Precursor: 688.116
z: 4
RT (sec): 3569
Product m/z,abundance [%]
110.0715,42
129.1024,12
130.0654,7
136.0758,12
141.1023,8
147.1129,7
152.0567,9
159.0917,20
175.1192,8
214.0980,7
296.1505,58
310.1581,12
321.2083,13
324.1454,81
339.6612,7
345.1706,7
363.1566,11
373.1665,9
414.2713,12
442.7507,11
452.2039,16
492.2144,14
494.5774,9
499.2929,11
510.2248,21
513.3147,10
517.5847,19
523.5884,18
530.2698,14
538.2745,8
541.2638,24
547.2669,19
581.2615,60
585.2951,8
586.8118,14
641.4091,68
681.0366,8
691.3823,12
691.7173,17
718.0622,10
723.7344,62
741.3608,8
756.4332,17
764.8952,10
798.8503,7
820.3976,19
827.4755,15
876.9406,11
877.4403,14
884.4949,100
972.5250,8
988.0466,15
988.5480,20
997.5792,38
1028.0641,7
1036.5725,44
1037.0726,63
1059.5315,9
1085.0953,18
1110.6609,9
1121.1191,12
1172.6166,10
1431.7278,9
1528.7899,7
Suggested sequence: HWWAPPSASARPHSALLGADARPGLK [0.99]
Calculated monoisotopic mass: 2748.4361 Da | Matched intensity: 78% | Protein: LEM domain-containing protein 2 (Lemd2, Q6DVA0) | Order not fixed by the main ion series: H1-W2, S7-H13, A21-R22, P23-L25
Assigned peaks:
- y1 +K, 147.1129
- y4 +PGL, 414.2713
- y6 +AR, 641.4091
- y6^2, 321.2083
- y7 +D, 756.4332
- y8 +A, 827.4755
- y9 +G, 884.4949
- y9^2, 442.7507
- y10 +L, 997.5792
- y10^2, 499.2929
- y11 +L, 1110.6609
- y20^2, 988.0466
- y21^2 +P, 1036.5725
- y21^3, 691.3823
- y22^2 +P, 1085.0953
- y22^3, 723.7344
- b2 +HW, 324.1454
- b3 +W, 510.2248
- b4 +A, 581.2615
- b5^2 +P, 339.6612
- b13^2, 741.3608
- b13^3, 494.5774
- b14^3 +S, 523.5884
- b15^2 +A, 820.3976
- b15^3, 547.2669
- b16^2 +L, 876.9406
- y1-H2O, 129.1024
- y21-NH3^2, 1028.0641
- b3-H2O, 492.2144
- a2, 296.1505
- int WW-CO, 345.1706
- int WW, 373.1665
- H immonium, 110.0715
- W immonium, 159.0917
- y21^3 13C, 691.7173
- b16^2 13C, 877.4403
- y20^2 13C, 988.5480
- y21^2 13C, 1037.0726

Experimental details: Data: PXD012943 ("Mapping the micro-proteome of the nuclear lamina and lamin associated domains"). Species: Mus musculus. Digestion enzyme: trypsin. Precursors were fragmented using HCD; instrument: LTQ Orbitrap.